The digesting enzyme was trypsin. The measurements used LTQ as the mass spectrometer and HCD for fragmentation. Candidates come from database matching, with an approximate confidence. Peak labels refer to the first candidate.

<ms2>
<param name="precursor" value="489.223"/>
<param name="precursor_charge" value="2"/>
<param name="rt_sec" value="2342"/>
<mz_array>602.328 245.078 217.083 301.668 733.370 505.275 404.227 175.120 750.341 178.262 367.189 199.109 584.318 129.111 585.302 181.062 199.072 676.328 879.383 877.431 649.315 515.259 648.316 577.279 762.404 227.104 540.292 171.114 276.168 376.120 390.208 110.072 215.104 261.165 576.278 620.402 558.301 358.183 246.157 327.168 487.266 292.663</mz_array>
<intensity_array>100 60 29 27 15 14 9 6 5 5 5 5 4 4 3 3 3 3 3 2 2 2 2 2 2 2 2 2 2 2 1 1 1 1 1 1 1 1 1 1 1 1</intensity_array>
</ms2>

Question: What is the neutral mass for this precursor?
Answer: With 1.00728 as the proton mass, (m/z − 1.00728) × 2 = 976.431 Da.

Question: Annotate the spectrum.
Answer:
y1 +R 175.12
y2 +T 276.17
y4 +GA 404.23
y5 +T 505.28
y6 +P 602.33
y6^2 301.67
y7 +M 733.37
y7^2 367.19
b2 +DE 245.08
b3 +M 376.12
y5-18 487.27
y6-18 584.32
y6-17 585.30
y6-18^2 292.66
y7-18^2 358.18
a2 217.08
int. PT-28 171.11
int. PT 199.11
int. PTGA 327.17

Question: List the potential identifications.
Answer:
- DEMPTGATR	99%

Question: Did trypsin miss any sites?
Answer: The peptide contains none.

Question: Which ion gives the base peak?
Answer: Identity of m/z 602.328: y6 - the last 6 residues (PTGATR), charge 1+.

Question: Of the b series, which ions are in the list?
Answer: b2 and b3.

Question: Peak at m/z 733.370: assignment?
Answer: mz=733.370; ion=y7; description=the last 7 residues (MPTGATR), charge 1+